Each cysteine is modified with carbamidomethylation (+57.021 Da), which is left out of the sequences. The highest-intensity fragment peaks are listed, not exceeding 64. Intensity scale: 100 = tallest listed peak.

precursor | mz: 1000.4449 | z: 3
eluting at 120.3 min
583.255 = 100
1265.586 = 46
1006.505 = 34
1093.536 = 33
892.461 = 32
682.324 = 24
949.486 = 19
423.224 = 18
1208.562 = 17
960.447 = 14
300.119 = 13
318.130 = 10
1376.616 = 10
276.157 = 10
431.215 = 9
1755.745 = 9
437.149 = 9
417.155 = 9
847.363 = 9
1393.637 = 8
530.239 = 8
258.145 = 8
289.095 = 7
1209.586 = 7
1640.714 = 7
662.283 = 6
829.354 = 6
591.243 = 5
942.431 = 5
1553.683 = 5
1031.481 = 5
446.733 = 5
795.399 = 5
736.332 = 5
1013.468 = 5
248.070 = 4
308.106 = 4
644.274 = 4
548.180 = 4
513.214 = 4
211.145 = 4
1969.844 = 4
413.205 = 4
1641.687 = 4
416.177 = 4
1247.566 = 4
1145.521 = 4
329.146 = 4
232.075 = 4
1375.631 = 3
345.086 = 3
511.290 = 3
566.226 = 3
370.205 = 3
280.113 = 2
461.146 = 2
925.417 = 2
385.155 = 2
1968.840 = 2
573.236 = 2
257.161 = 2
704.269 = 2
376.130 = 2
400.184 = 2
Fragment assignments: 276.16 y2 +EK, 423.22 y3 +F, 583.26 y4 +C, 682.32 y5 +V, 795.40 y6 +L, 892.46 y7 +P, 446.73 y7++, 949.49 y8 +G, 1006.51 y9 +G, 1093.54 y10 +S, 1208.56 y11 +D, 1265.59 y12 +G, 1393.64 y13 +Q, 1553.68 y14 +C, 1640.71 y15 +S, 1755.75 y16 +D, 1968.84 y19 +GGV, 318.13 b3 +STE, 431.22 b4 +L, 591.24 b5 +C, 662.28 b6 +A, 847.36 b8 +GQ, 960.45 b9 +L, 1031.48 b10 +A, 1145.52 b12 +GG, 258.15 y2-H2O, 566.23 y4-NH3, 1247.57 y12-H2O, 1375.63 y13-H2O, 1376.62 y13-NH3, 300.12 b3-H2O, 413.21 b4-H2O, 573.24 b5-H2O, 644.27 b6-H2O, 829.35 b8-H2O, 942.43 b9-H2O, 1013.47 b10-H2O, 211.15 int. PL, 232.08 int. CA, 248.07 int. SC, 280.11 int. CF-CO, 289.10 int. CQ, 308.11 int. CF, 329.15 int. GGVD, 376.13 int. SCQ, 417.16 int. CAGQ, 437.15 int. CFE, 461.15 int. CQGD, 1969.84 y19 isotope
Proposed peptides:
* STELCAGQLAGGVDSCQGDSGGPLVCFEK, probability 0.99
Modified residues: only the fixed ones; Elemental formula: C122H195N35O47S3; Monoisotopic mass: 2998.3107 Da; Intensity explained: 91%; Backbone bonds with an ion: 23 of 28; Source protein: Plasminogen (Plg, P20918); Protein positions: 743-771; Protein's organism: Mus musculus; Residues whose order the peaks leave open: S1-E3, G7-Q8, E28-K29

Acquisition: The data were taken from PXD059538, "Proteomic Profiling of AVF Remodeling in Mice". The sample is from Mus musculus. The study examines early vascular remodeling after arteriovenous fistula (AVF) creation in mice. Inferior vena cava tissue was collected at postoperative day 7 from AVF and sham-operated male mice and profiled by proteomics to find differentially expressed proteins and pathways. Conditions of this sample: material: inferior vena cava tissue; time: postoperative day 7. Peptides were generated by digestion with trypsin. Mass spectrometer used: Q Exactive HF.